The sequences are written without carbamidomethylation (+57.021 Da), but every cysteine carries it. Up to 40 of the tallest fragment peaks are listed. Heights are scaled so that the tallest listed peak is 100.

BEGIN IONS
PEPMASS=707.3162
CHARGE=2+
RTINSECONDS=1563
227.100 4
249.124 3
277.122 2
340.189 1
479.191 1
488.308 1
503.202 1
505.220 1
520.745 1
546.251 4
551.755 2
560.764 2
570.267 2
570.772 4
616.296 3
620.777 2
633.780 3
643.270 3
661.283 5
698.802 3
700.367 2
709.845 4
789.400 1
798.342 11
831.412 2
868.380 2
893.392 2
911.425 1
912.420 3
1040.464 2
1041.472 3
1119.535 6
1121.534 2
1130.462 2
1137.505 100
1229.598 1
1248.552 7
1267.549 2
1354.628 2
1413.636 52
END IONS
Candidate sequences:
1. FEPELHDMMHK, very strong
Mods: none | Precursor error: -2.7 ppm | Share of listed intensity explained: 82% | Cleavages seen: 8 of 10 | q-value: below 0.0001 | Precursor neutral mass: 1412.618 Da | Order not shown by the fragments: H10-K11
Peak assignments: internal EP at 227.10, a2 at 249.12, b2 at 277.12, internal PEL at 340.19, y8++ at 520.75, y4 at 546.25, b5 at 616.30, y10++ at 633.78, y5-H2O at 643.27, y5 at 661.28, p-NH3++ at 698.80, y6 at 798.34, b7 at 868.38, y7 at 911.43, y8 at 1040.46, b9 at 1130.46, y9 at 1137.51, y10-H2O at 1248.55, p at 1413.64

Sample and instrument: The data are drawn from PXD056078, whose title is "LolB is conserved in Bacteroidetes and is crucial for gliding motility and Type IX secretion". organism=Flavobacterium johnsoniae. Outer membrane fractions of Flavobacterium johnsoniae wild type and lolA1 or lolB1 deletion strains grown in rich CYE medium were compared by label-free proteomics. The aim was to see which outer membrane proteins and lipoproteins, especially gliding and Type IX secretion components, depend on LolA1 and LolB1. The peptides come from proteins digested with trypsin. Recorded on timsTOF Pro.